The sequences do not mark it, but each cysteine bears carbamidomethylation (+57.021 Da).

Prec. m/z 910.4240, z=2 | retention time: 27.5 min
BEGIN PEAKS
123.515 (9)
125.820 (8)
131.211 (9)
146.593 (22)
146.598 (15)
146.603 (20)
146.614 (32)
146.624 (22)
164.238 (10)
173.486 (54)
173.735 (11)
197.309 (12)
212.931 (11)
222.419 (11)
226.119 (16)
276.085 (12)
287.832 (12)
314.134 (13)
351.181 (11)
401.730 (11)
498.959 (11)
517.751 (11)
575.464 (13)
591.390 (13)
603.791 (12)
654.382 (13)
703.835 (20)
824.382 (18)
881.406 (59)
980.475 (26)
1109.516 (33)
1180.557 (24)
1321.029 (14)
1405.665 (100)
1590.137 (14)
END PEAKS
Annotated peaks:
b3: 314.134
y7: 824.382
y8: 881.406
y9: 980.475
y10: 1109.516
y11: 1180.557
y13: 1405.665
Plausible peptides:
#1 PSETPQAEVGPTGCPHR, very likely, 90%
PTMs: only the fixed ones
Chemical formula: C75H118N24O27S
Monoisotopic mass: 1818.8319 Da
Error: +0.9 ppm
Share of listed intensity explained: 39%
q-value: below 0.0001
Taxon: Homo sapiens
Neutral mass: 1818.833 Da
Order taken from the database: P1-E3, P5-Q6, P11-R17

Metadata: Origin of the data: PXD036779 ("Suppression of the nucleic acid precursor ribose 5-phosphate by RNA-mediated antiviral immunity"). The sample material stems from Homo sapiens. The study asks how the antiviral kinase PKR changes host glucose metabolism, and proposes that it phosphorylates and inhibits ribose 5-phosphate isomerase A (RPIA). In this proteomics part, split-Venus-tagged RPIA was co-expressed in PKR-suppressed HEK293 cells with either wild-type PKR or kinase-dead PKR (K296R). Complexes were captured by GFP-Trap to map phosphorylated residues. Conditions of this sample: strain: HEK293 (PKR suppressed); material: cells; time: 48 h after transfection; extract: GFP-Trap pull-down, tryptic digest. Proteins were digested with trypsin. The data come from Orbitrap Fusion.